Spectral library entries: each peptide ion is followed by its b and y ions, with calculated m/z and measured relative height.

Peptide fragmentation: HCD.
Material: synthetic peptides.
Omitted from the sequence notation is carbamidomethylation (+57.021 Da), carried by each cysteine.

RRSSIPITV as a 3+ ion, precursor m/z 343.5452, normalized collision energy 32
118.0863	29	y1
157.1084	1	b2^2
200.6244	4	b3^2
219.1339	18	y2
244.1404	29	b4^2
300.6824	59	b5^2
313.2095	1	b2
349.2088	100	b6^2
400.2415	1	b3
405.7509	20	b7^2
456.2747	4	b8^2
487.2736	3	b4
600.3576	17	b5
697.4104	4	b6
810.4944	2	b7

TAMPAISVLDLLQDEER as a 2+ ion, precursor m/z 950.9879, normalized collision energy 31
173.0921	30	b2
175.1190	7	y1
304.1326	8	b3
304.1616	7	y2
401.1853	4	b4
433.2041	13	y3
472.2224	21	b5
548.2311	15	y4
585.3065	15	b6
672.3385	3	b7
676.2897	27	y5
715.3803	2	y12^2
771.4069	2	b8
789.3737	31	y6
799.4252	47	y14^2
864.9455	12	y15^2
884.4910	2	b9
902.4578	35	y7
999.5179	2	b10
1017.4847	58	y8
1130.5688	77	y9
1229.6372	31	y10
1316.6692	100	y11
1429.7533	20	y12
1500.7904	8	y13
1597.8142	26	b15
1597.8431	26	y14

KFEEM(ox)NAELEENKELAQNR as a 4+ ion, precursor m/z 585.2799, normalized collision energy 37
175.1190	17	y1
244.6324	1	y4^2
276.1707	9	b2
289.1619	19	y2
341.1493	10	b5^2
398.1707	12	b6^2
405.2133	15	b3
417.2205	39	y3
429.7432	12	y7^2
433.6893	11	b7^2
486.7647	17	y8^2
488.2576	83	y4
534.2559	25	b4
551.2860	21	y9^2
601.3416	100	y5
615.8073	35	y10^2
672.3493	51	y11^2
681.2913	26	b5
730.3842	100	y6
736.8706	27	y12^2
772.3892	4	y13^2
795.3342	43	b6
829.4106	3	y14^2
858.4792	25	y7
866.3713	15	b7
869.3854	2	b14^2
967.4496	2	y16^2
972.5221	23	y8
995.4139	11	b8
1101.5647	17	y9
1230.6073	7	y10

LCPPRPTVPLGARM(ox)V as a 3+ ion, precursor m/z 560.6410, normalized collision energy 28
118.0863	1	y1
265.1216	1	y2
274.1220	17	b2
380.2127	10	y7^2
411.7182	1	b7^2
421.2228	1	y3
461.2524	1	b8^2
492.2599	1	y4
549.2814	6	y5
606.8477	1	y11^2
655.3741	5	y12^2
662.3654	2	y6
703.9005	100	y13^2
759.4182	4	y7
781.9183	1	b14^2
783.9158	2	y14^2
822.4291	1	b7
921.4975	3	b8
1056.5870	1	y10

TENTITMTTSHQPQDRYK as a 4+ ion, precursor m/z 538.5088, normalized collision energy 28
147.1128	4	y1
231.0975	40	b2
345.1405	7	b3
386.8599	1	y9^3
403.7114	4	y6^2
420.5424	3	y10^3
446.1881	18	b4
454.2250	8	y11^3
466.2773	4	y3
497.9052	4	y12^3
531.5877	7	y13^3
536.2701	10	y8^2
559.2722	5	b5
569.2824	3	y14^3
579.7861	18	y9^2
602.9650	1	y15^3
630.3100	38	y10^2
640.9792	6	y16^3
660.3199	7	b6
673.3063	2	b12^2
680.8339	90	y11^2
709.3628	1	y5
746.3541	50	y12^2
796.8779	100	y13^2
806.4155	24	y6
853.4200	28	y14^2
903.9438	3	y15^2
934.4741	6	y7
1071.5330	3	y8